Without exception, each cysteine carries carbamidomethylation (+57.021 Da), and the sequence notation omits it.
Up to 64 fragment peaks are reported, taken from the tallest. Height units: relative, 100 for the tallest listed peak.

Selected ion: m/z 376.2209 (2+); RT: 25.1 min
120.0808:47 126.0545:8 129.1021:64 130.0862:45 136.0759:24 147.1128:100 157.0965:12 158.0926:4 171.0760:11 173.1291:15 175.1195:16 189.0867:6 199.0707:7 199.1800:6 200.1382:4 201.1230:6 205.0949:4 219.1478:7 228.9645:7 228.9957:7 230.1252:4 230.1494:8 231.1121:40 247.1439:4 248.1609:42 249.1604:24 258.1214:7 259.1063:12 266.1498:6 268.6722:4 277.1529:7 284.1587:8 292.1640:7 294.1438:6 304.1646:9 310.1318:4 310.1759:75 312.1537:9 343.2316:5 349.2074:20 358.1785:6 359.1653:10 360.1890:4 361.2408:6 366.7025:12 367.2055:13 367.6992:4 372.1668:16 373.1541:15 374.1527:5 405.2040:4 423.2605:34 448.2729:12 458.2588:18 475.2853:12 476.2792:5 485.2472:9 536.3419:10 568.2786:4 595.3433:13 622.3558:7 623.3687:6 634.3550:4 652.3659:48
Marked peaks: 120.0808 = imm(F), 129.1021 = a2, 130.0862 = y1-NH3, 147.1128 = y1, 157.0965 = b2, 173.1291 = int VT-CO, 201.1230 = int VT, 205.0949 = int GF, 219.1478 = int FV-CO, 230.1494 = y2-H2O, 247.1439 = int FV, 248.1609 = y2, 304.1646 = b3, 349.2074 = y3, 448.2729 = y4, 595.3433 = y5, 634.3550 = y6-H2O, 652.3659 = y6
Interpretation: VGFVTTK (99%)
Mods: none
Molecular formula: C35H58N8O10
Monoisotopic mass: 750.4276 Da
Share of listed intensity explained: 47%
Bonds covered: 6 of 6
Neutral mass: 750.427 Da
Residues whose order the peaks leave open: none

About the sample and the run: Experimental condition: organism: Metallosphaera javensis and Candidatus Micrarchaeota ARM-1; material: whole cells; treatment: co-culture with symbiont ARM-1. Digestion enzyme: trypsin. Mass spectrometer: Orbitrap Exploris 480. Fragmentation method: HCD.